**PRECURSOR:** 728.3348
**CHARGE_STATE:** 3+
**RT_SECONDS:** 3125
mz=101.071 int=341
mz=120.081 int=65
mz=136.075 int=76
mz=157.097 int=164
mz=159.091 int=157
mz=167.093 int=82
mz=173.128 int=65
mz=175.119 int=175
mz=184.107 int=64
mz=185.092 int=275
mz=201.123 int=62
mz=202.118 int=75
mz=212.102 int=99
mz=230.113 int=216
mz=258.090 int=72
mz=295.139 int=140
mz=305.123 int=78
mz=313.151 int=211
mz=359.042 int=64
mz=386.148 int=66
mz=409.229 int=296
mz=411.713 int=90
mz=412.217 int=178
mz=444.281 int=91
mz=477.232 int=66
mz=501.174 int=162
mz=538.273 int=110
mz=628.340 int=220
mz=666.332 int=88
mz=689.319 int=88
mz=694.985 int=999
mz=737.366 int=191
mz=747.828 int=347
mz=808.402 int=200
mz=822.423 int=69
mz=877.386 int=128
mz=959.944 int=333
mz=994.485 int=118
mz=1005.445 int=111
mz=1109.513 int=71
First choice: (cam)-ATTVTGTPC(cam)QDWAAQEPHR (75%)
Peaks accounted for: y1+ 175.119; y3+ 409.229; y4+ 538.273; y5+ 666.332; y6+ 737.366; y7+ 808.402; y8+ 994.485; y9+ 1109.513; y12++ 747.828; y15++ 877.386; b2+ 230.113; b2-H2O+ 212.102; b3-H2O+ 313.151; b4-H2O+ 412.217; a1+ 101.071; a2+ 202.118; int TV-CO 173.128; int TV 201.123; int PC(cam) 258.090; int PC(cam)Q 386.148; int PC(cam)QD 501.174; immonium W 159.091

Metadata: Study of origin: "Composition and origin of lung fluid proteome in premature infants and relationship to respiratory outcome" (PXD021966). Sampled organism(s): Homo sapiens. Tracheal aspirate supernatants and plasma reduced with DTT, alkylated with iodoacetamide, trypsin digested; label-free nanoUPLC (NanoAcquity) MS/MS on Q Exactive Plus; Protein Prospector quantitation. The protease used was trypsin. Fragmentation method: HCD.